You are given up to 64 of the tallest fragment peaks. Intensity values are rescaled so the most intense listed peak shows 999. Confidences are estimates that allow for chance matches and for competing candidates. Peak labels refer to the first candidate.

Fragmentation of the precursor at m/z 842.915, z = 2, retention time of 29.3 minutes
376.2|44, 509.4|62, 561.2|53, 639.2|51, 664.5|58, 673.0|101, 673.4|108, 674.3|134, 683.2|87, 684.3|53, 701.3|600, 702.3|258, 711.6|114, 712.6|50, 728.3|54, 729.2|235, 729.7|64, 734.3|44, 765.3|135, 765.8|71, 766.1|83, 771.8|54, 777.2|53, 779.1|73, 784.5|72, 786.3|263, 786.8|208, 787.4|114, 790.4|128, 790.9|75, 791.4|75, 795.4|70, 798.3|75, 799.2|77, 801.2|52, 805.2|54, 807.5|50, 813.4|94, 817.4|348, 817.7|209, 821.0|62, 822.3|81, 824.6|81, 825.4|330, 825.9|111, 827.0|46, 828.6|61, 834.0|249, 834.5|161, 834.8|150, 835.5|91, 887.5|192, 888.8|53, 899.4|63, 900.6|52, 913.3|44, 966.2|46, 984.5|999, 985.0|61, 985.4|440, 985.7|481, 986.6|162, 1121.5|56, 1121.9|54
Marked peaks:
790.4  y6+
887.5  y7+
984.5  y8+
1121.5  y9+
701.3  b6+
798.3  b7+
683.2  b6-H2O+
673.4  a6+
834.0  precursor-H2O++
702.3  b6+ isotope
Assignment: SGYQQHPPPQYVQR, 90%
PTMs: none; Chemical formula: C75H109N23O22; Calculated monoisotopic mass: 1683.8118 Da; Matched intensity: 32%; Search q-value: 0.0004; Precursor neutral mass: 1683.815 Da

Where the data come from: The sample was sourced from Arabidopsis thaliana. The study searches for proteins interacting with ARGONAUTE 1 (AGO1) in Arabidopsis seedlings grown under copper deficiency or copper sufficiency. Twin-Strep-tagged AGO1 complexes from independent transgenic lines were affinity purified and identified by tandem MS, with a TST-GFP line as a control for nonspecific binding. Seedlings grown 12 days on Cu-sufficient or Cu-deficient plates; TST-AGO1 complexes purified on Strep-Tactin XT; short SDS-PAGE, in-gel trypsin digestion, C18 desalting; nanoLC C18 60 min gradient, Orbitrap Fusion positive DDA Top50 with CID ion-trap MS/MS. Sample details: strain: Col-0; material: seedlings; time: 12 days growth; extract: Strep-Tactin affinity purification of TST-AGO1 complexes. Digestion of the proteins employed trypsin. Acquisition: CID on Orbitrap Fusion. The fragment scans are low resolution (about ±0.5 m/z).